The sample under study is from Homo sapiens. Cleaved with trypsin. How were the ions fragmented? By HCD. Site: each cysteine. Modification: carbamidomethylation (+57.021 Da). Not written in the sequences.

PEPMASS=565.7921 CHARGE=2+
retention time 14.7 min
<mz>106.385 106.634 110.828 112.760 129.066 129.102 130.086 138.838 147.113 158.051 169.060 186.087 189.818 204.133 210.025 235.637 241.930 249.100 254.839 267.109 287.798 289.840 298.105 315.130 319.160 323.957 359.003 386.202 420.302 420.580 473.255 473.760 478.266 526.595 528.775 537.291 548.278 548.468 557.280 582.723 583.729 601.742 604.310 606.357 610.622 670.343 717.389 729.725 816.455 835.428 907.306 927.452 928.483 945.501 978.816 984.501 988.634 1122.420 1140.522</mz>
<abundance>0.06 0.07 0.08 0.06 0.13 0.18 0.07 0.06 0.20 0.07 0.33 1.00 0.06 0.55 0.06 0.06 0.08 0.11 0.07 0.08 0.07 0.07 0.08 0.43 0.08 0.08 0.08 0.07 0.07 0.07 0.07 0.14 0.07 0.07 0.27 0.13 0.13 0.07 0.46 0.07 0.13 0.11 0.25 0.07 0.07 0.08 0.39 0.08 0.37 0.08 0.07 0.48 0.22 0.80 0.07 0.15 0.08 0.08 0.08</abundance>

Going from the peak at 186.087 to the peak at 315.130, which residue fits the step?
The spacing of 129.043 matches glutamate (E), whose residue mass is 129.043.

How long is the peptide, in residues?
Number of residues: 10.

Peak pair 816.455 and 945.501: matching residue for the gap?
A gap of 129.046 fits glutamate (E), residue mass 129.043.

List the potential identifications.
GQEVIREDGK 99%

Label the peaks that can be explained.
186.087,b2+
945.501,y8+
204.133,y2+
927.452,b8+
557.280,prec-NH3++
315.130,b3+
717.389,y6+
816.455,y7+
169.060,b2-NH3+
528.775,y9-NH3++
604.310,y5+
928.483,y8-NH3+
147.113,y1+
129.102,y1-H2O+
298.105,b3-NH3+
319.160,y3+
130.086,y1-NH3+
473.255,y8++

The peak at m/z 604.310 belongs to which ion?
The ion observed at m/z 604.310 is y5+. It represents the last 5 residues (REDGK), charge 1+.

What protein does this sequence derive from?
Titin (TTN, Q8WZ42), residues 4887 to 4896.

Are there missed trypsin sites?
1, on the C-terminal side of R6.